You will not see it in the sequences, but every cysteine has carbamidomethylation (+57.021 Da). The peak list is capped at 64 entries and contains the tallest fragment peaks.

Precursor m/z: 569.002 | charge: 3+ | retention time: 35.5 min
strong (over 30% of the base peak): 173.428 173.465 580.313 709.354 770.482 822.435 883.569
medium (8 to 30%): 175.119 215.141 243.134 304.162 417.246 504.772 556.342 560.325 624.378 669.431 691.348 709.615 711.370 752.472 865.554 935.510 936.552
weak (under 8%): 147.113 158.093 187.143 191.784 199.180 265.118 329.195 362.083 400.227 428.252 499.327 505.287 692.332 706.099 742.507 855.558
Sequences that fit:
- KLGVTGLTLIEYLER: confident, 99%
Elemental formula: C78H133N19O23
Cleavages seen: 10 of 14
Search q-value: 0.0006
Source protein: Small ribosomal subunit protein uS4 (rpsD, Q8RE43)
Protein's organism: Fusobacterium nucleatum
Measured neutral mass: 1703.984 Da
Order not fixed by the main ion series: K1-T5
Peak annotations: {"158.093": "y1-NH3", "175.119": "y1", "187.143": "int. LT-CO", "215.141": "int. LT", "243.134": "int. IE", "304.162": "y2", "400.227": "y3-NH3", "417.246": "y3", "499.327": "b5", "556.342": "b6", "580.313": "y4", "669.431": "b7", "691.348": "y5-H2O", "692.332": "y5-NH3", "709.354": "y5", "752.472": "b8-H2O", "770.482": "b8", "822.435": "y6", "865.554": "b9-H2O", "883.569": "b9", "935.510": "y7"}

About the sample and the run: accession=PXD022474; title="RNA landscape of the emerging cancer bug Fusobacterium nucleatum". The origin of the sample is Fusobacterium nucleatum subsp. nucleatum ATCC 23726. The sample: strain: ATCC 23726. The digesting enzyme was trypsin. Mass spectrometer Orbitrap Fusion, fragmentation HCD.